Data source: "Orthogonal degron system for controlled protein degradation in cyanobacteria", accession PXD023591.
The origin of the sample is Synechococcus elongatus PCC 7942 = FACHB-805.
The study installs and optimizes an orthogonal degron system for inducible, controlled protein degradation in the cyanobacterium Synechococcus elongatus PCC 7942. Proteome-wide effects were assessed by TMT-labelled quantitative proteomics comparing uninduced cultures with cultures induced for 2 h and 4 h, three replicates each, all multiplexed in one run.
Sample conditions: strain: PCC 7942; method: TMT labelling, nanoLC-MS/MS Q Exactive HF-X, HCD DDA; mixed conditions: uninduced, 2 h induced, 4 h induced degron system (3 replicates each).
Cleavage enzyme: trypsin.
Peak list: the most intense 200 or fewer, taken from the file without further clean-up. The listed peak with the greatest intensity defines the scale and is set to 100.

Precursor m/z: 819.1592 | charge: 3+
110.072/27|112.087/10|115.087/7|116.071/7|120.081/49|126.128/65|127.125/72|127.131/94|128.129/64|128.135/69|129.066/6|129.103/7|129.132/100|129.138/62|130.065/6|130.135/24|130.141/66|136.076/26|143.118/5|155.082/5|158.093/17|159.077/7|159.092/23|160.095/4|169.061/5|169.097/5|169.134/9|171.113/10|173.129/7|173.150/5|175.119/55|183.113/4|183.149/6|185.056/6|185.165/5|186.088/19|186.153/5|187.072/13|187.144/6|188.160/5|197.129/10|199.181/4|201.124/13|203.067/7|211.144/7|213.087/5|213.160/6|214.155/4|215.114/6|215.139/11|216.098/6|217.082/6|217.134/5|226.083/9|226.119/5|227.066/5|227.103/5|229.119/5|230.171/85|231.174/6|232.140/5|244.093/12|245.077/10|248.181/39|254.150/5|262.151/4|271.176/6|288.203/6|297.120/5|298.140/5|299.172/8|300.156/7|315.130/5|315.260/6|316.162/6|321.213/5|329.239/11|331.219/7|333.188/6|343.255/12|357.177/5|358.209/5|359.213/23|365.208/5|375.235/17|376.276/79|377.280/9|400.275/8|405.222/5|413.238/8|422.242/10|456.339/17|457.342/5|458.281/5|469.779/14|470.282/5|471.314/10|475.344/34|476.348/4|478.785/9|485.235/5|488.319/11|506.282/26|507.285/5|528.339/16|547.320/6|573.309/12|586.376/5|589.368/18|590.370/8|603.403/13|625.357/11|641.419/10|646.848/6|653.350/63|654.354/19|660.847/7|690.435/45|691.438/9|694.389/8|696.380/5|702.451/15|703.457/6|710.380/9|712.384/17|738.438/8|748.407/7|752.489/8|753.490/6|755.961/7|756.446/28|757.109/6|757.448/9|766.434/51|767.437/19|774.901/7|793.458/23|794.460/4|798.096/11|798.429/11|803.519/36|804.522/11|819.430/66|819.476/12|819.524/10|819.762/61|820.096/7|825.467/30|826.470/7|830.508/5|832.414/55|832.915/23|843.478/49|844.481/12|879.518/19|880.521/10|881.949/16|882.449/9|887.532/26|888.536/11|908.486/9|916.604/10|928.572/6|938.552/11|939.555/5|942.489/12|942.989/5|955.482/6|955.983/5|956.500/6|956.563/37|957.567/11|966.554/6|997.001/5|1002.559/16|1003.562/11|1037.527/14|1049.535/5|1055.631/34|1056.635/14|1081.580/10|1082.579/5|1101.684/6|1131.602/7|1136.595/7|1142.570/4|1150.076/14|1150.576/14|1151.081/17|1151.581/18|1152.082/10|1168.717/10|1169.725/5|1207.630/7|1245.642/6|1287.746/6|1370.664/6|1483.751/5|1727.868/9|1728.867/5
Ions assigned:
tag reporter 129.132
tag reporter 127.131
tag ion 230.171
y1 376.276
tag reporter 127.125
tag reporter 128.135
tag reporter 130.141
tag reporter 126.128
tag reporter 128.129
tag reporter 129.138
b7 843.478
y4 690.435
b8 956.563
y5 803.519
y2 475.344
b9 1055.631
b7-H2O 825.467
b6 756.446
tag reporter 130.135
b4 528.339
b9 isotope 1056.635
y3 603.403
b7 isotope 844.481
internal GEG 244.093
b8 isotope 957.567
y5 isotope 804.522
b1 329.239
b8-H2O 938.552
y6 916.604
b3 471.314
b5 641.419
b10 1168.717
y4 isotope 691.438
b6 isotope 757.448
y1 isotope 377.280
internal GEG-H2O 226.083
b2 400.275
b6-H2O 738.438
internal GQI 299.172
b7-H2O isotope 826.470
internal LGE 300.156
y8 1101.684
tag ion isotope 231.174
y10 1287.746
a8 928.572
internal EGQ 315.130
b8-H2O isotope 939.555
b10 isotope 1169.725
y3-NH3 586.376
internal EGQ-H2O 297.120
internal AGLD 357.177
y2 isotope 476.348
Proposed peptide: [TMT6plex]-VAAGLDSLVLGEGQILSQVK[TMT6plex] (prob. 99%)
Mods: a TMT 6/10/11-plex tag on the N-terminus and a TMT 6/10/11-plex tag on K20
Backbone bonds with an ion: 17 of 19
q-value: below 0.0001
Species: Synechococcus elongatus
Precursor neutral mass: 2454.456 Da